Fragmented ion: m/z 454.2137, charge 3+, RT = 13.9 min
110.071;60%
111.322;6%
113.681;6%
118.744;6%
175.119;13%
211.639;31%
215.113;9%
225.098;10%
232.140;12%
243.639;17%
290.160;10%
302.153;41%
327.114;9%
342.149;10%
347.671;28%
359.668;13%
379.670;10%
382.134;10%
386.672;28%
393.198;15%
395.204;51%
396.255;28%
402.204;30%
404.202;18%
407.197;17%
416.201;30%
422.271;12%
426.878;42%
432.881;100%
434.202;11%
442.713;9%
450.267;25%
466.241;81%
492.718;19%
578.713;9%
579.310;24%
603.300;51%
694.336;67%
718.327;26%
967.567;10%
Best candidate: [+229.1629]-M[+15.9949]HEDHAYGR
Estimated confidence: confident, 99%
Modifications: a TMT 6/10/11-plex tag on the N-terminus and oxidation on M1 | Calculated mass: 1359.6193 Da | Error: -0.0 ppm | Bond coverage: 7 of 8 | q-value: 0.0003 | Protein: Sarcosine dehydrogenase (SARDH, A0ABI7VTS0) | Precursor neutral mass: 1359.619 Da | Order not shown by the fragments: H2-E3
Annotation:
110.071;60% immonium H
111.322;6% unknown
113.681;6% unknown
118.744;6% unknown
175.119;13% y1
211.639;31% unknown
215.113;9% y2-17
225.098;10% unknown
232.140;12% y2
243.639;17% unknown
290.160;10% unknown
302.153;41% y5^2
327.114;9% unknown
342.149;10% unknown
347.671;28% unknown
359.668;13% y6^2
379.670;10% b4^2
382.134;10% HED internal
386.672;28% unknown
393.198;15% unknown
395.204;51% y3
396.255;28% unknown
402.204;30% unknown
404.202;18% unknown
407.197;17% unknown
416.201;30% unknown
422.271;12% unknown
426.878;42% unknown
432.881;100% prec-64^3
434.202;11% unknown
442.713;9% unknown
450.267;25% b2-64
466.241;81% y4
492.718;19% y8^2
578.713;9% unknown
579.310;24% b3-64
603.300;51% y5
694.336;67% b4-64
718.327;26% y6
967.567;10% unknown

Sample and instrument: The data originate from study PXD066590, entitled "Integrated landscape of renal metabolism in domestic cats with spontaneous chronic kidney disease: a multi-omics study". Sample from Felis catus. Conditions of this sample: material: kidney medulla. The peptides come from proteins digested with trypsin. The measurements were made on Orbitrap Fusion Lumos.